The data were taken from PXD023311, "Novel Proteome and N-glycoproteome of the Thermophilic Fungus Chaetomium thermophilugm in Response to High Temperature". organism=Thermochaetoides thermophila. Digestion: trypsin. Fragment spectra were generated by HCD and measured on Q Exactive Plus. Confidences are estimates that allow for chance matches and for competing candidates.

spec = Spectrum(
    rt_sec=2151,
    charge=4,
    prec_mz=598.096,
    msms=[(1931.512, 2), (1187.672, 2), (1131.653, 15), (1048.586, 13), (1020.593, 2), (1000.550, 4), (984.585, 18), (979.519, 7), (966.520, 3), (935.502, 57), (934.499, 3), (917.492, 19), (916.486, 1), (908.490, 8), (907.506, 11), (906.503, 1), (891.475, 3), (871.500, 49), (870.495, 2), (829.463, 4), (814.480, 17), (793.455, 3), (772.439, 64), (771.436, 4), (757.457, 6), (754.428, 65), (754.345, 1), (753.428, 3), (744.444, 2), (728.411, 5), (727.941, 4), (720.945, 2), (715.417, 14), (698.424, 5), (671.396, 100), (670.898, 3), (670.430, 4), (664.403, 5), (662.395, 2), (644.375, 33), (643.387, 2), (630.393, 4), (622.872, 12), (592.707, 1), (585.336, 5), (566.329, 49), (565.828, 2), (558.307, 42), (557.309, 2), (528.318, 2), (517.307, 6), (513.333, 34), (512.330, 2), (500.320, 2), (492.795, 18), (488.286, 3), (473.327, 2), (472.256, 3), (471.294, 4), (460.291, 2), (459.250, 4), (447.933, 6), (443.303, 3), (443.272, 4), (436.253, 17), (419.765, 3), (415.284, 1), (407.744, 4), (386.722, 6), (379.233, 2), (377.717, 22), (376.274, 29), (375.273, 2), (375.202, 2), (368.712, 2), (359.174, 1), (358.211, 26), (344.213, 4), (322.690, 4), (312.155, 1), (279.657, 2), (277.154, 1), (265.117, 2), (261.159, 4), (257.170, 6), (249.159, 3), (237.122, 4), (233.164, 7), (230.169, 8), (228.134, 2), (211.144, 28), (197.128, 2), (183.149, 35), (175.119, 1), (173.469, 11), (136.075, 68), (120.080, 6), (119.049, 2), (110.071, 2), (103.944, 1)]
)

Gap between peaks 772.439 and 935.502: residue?
Difference 163.063, in line with tyrosine (Y) (residue mass 163.063).

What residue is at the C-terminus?
K, lysine.

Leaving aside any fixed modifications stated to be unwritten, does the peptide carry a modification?
Yes, as follows: a TMT 6/10/11-plex tag on the N-terminus and a TMT 6/10/11-plex tag on K17.

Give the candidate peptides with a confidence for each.
(+229.16)-NVDITYIPIFLGGLMHK(+229.16)
How sure: 99%

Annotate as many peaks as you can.
Imm-H (110.071), Imm-F (120.080), Imm-Y (136.075), IP-CO internal (183.149), IP internal (211.144), LGG internal (228.134), intact tag (230.169), IF-CO internal (233.164), TY-CO internal (237.122), YI-CO internal (249.159), y2^2 (257.170), IF internal (261.159), TY internal (265.117), YI internal (277.154), y3^2 (322.690), b1 (344.213), PIF internal (358.211), GGLM internal (359.174), FLGG internal (375.202), y1 (376.274), y4^2 (379.233), y5^2 (407.744), a2 (415.284), y6^2 (436.253), y10^3 (447.933), IPIF internal (471.294), y7^2 (492.795), y2 (513.333), PIFLG internal (528.318), b3 (558.307), y8^2 (566.329), PIFLGG internal (585.336), y9^2 (622.872), y3 (644.375), b4 (671.396), y11^2 (727.941), a5 (744.444), b5-H2O (754.428), y4 (757.457), b5 (772.439), y5 (814.480), y6 (871.500), a6 (907.506), b6-H2O (917.492), b6 (935.502), y7 (984.585), a7 (1020.593), b7 (1048.586), y8 (1131.653)

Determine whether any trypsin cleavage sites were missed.
No missed sites.

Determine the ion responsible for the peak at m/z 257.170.
Identity of m/z 257.170: y2^2 - the last 2 residues (HK), charge 2+.

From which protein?
Glutathione S-transferase kappa (CTHT_0002970, G0RZH4, Chaetomium thermophilum), residues 32 to 48.